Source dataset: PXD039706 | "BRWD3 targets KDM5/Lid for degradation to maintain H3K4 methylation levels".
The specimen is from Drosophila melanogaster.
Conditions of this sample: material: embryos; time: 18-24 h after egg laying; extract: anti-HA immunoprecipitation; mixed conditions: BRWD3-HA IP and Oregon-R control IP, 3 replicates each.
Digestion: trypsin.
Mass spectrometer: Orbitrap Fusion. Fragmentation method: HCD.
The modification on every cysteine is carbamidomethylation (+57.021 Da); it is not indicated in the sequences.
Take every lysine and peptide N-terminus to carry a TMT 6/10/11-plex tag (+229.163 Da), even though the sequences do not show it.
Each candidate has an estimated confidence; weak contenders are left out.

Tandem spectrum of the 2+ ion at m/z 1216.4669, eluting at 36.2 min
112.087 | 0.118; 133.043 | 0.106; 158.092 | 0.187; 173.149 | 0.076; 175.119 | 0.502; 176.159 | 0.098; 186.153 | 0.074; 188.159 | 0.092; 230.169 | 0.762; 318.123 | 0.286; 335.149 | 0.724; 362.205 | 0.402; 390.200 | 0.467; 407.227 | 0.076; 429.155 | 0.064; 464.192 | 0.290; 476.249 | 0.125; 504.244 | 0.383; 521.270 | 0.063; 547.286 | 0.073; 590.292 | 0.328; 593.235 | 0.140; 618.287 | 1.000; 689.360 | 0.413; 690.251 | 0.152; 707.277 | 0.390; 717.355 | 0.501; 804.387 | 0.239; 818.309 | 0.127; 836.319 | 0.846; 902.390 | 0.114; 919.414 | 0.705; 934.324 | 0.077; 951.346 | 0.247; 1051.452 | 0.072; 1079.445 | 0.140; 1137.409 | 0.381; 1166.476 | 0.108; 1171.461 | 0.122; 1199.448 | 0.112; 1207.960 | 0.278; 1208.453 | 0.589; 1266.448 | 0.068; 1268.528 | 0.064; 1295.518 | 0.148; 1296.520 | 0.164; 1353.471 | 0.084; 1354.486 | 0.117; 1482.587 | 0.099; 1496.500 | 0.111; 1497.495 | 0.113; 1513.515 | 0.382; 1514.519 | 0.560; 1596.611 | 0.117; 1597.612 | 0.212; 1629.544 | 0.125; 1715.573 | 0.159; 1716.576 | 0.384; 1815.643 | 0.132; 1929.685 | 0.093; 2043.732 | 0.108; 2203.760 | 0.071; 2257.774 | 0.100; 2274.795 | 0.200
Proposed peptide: CNNVSDCSEGEDENEECR
P(correct): 0.99
Mass error: +1.3 ppm; Matched intensity: 84%; Protein's organism: Drosophila melanogaster; Measured neutral mass: 2430.919 Da
Marked peaks: b(3) at 618.29, y(6) at 836.32, whole tag at 230.17, y(2) at 335.15, b(6) at 919.41, parent-NH3^2+i at 1208.45, y(12)+i at 1514.52, y(1) at 175.12, b(4) at 717.36, b(1) at 390.20, a(4) at 689.36, a(1) at 362.21, y(5) at 707.28, b(2) at 504.24, y(12) at 1513.52, y(9) at 1137.41, a(3) at 590.29, y(3) at 464.19, y(2)-NH3 at 318.12, parent-NH3^2 at 1207.96, y(7) at 951.35, b(5) at 804.39, b(12)+i at 1597.61, y(1)-NH3 at 158.09, b(9)+i at 1296.52, y(14) at 1715.57, y(5)-NH3 at 690.25, b(9) at 1295.52, b(7) at 1079.45, y(4) at 593.24, y(6)-H2O at 818.31, a(2) at 476.25, Imm-R-NH3 at 112.09, b(12) at 1596.61, b(6)-NH3 at 902.39, y(12)-NH3+i at 1497.50, y(12)-NH3 at 1496.50, b(8) at 1166.48, Imm-C(cam) at 133.04, y(7)-NH3 at 934.32, a(7) at 1051.45, y(10) at 1266.45